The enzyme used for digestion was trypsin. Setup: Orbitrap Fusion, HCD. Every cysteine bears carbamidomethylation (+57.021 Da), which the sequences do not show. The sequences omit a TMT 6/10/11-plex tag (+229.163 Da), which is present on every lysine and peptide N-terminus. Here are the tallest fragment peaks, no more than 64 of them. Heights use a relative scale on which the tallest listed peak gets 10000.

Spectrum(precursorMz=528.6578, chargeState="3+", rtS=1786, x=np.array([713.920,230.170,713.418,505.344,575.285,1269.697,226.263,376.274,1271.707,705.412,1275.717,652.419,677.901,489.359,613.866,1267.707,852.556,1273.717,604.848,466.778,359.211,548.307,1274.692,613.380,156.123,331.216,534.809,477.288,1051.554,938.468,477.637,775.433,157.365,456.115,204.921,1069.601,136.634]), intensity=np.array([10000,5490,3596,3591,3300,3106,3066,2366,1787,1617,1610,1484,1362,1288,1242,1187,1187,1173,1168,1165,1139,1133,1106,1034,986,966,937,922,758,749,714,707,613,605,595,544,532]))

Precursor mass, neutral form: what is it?
Take the m/z, subtract 1.00728, multiply what remains by 3, and you get 1582.952 Da.

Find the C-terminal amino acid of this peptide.
That is lysine (K).

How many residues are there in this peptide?
Residue count: 7.

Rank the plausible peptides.
ETDKYIK, high

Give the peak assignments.
230.170 [whole tag], 331.216 [a1], 359.211 [b1], 376.274 [y1], 466.778 [b4++], 489.359 [y2], 505.344 [y4++], 548.307 [b5++], 575.285 [b3], 604.848 [b6++], 613.380 [y6++], 652.419 [y3]